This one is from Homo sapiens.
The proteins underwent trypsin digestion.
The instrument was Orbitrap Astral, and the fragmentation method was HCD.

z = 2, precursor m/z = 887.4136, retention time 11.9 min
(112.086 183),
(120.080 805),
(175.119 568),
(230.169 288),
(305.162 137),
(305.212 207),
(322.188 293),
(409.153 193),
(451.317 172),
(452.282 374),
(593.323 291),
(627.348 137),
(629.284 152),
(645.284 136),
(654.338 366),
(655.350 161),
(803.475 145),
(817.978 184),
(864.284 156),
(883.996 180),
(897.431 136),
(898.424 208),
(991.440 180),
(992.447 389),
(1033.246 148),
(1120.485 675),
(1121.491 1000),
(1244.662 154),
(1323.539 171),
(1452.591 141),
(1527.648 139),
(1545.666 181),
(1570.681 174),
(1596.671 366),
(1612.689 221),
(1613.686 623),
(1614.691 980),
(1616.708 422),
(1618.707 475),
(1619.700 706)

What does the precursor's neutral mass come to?
Mass (neutral) 1772.813 Da, computed as (m/z − 1.00728) × 2.

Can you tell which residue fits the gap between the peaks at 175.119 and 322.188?
The gap comes to 147.069. The residue that fits is phenylalanine (F), residue mass 147.068.

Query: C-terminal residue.
The residue is arginine (R).

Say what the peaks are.
- y1 +R, 175.12
- y2 +F, 322.19
- y4 +C[Carbamidomethyl]F, 629.28
- y8, 991.44
- y9 +E, 1120.49
- b1 +[TMTpro]-F, 452.28
- b3 +SD, 654.34
- b6 +EGG, 897.43
- y2-NH3, 305.16
- int. FTC[Carbamidomethyl], 409.15
- imm R-NH3, 112.09
- imm F, 120.08
- cleaved tag, 305.21

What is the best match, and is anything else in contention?
[TMTpro]-FSDEGGFTC[Carbamidomethyl]FFR
Assignment confidence: 99%

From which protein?
Myelin-oligodendrocyte glycoprotein (MOG, Q16653), residues 119 to 130.

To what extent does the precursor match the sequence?
With a calculated m/z of 887.4149, the error comes to -1.5 ppm.

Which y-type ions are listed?
y1, y2, y4, y8 and y9.